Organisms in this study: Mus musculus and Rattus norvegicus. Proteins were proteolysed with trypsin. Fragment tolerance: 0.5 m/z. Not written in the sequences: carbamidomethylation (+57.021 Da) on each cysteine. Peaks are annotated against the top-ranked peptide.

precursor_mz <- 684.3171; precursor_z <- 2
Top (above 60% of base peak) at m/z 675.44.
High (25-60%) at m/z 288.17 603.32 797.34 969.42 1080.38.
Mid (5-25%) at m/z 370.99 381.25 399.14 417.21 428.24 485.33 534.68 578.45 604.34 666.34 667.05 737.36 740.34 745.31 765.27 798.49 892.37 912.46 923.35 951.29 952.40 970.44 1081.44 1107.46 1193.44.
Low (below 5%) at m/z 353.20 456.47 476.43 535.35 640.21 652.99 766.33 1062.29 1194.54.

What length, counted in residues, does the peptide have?
The peptide has 12 residues.

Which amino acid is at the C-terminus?
Arginine (R)

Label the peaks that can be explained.
288.17 [y2] | 417.21 [y3] | 603.32 [y4] | 740.34 [y5] | 797.34 [y6] | 912.46 [y7] | 969.42 [y8] | 485.33 [y8(2+)] | 534.68 [y9(2+)] | 578.45 [y10(2+)] | 399.14 [b4] | 765.27 [b8] | 951.29 [b9] | 1080.38 [b10] | 1193.44 [b11] | 381.25 [b4-H2O] | 1062.29 [b10-H2O] | 428.24 [a5] | 737.36 [a8] | 923.35 [a9] | 675.44 [precursor-H2O(2+)] | 604.34 [y4 M+1] | 766.33 [b8 M+1] | 798.49 [y6 M+1] | 970.44 [y8 M+1] | 1081.44 [b10 M+1] | 1194.54 [b11 M+1]

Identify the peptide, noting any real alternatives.
* [Gln->pyro-Glu]-QTSVGDGHWELR: 99%

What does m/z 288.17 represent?
The peak at m/z 288.17 is y2: the last 2 residues (LR), charge 1+.

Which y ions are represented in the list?
y2, y3, y4, y5, y6, y7, y8, y9 and y10.